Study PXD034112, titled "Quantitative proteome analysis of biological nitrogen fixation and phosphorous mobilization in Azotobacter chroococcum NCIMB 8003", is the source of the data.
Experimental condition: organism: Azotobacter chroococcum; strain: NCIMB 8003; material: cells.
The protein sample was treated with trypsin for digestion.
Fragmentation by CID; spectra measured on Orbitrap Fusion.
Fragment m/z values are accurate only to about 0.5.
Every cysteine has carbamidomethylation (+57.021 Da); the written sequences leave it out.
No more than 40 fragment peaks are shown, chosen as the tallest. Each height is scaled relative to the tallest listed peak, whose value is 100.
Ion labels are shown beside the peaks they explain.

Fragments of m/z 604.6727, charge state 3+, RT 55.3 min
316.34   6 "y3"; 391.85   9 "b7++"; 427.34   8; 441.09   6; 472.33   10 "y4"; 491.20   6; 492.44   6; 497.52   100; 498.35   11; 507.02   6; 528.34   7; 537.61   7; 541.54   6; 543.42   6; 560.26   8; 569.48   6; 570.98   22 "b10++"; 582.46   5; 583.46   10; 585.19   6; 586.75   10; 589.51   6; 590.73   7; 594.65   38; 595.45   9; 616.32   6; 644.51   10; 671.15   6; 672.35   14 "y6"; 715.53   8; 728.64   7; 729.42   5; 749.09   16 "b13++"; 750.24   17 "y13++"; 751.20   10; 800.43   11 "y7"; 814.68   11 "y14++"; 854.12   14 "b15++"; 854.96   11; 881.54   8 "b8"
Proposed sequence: ALQAIREVMQAERPIS (confidence 99%)
Mods: none | Elemental formula: C77H134N24O24S | Monoisotopic mass: 1810.9724 Da | Matched intensity: 29%